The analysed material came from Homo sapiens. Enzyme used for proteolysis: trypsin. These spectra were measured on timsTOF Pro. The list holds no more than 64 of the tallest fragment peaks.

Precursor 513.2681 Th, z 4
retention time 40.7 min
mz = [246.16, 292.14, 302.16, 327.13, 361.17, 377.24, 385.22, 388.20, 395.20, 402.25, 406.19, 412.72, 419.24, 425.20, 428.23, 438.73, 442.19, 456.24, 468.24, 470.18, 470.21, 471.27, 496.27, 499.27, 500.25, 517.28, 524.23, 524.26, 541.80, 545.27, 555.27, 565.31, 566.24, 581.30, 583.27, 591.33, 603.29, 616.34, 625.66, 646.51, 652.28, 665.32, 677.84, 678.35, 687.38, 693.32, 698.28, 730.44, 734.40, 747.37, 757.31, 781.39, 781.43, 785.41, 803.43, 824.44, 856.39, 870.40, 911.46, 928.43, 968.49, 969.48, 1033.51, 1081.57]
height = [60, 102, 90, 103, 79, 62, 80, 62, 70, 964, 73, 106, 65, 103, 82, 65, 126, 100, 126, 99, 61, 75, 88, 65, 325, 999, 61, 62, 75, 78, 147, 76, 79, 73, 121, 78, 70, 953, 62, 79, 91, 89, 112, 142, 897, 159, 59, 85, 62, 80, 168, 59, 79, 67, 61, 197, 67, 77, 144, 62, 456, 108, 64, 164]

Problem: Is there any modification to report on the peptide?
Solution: Yes. Present: oxidation on M3, propionamide on C7 and deamidation on N15.

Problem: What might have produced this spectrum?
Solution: INM[+15.9949]AHLC[+71.0371]VIGSHAVN[+0.9840]GVAR (fairly confident, 95%)

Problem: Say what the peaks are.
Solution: 246.16 = y2, 402.25 = y4, 517.28 = y5, 616.34 = y6, 687.38 = y7, 824.44 = y8, 412.72 = y8^2, 911.46 = y9, 456.24 = y9^2, 968.49 = y10, 1081.57 = y11, 677.84 = y13^2, 734.40 = y14^2, 583.27 = b5, 292.14 = b5^2, 870.40 = b7, 969.48 = b8, 385.22 = y4-NH3, 500.25 = y5-NH3, 566.24 = b5-NH3, 678.35 = b6-H2O, 425.20 = int HLC[+71.0371], 470.18 = int NM[+15.9949]AH, 524.26 = int HLC[+71.0371]V

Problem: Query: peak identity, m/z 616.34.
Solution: At m/z 616.34: y6, corresponding to the last 6 residues (VNGVAR), charge 1+.

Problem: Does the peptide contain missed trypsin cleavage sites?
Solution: None.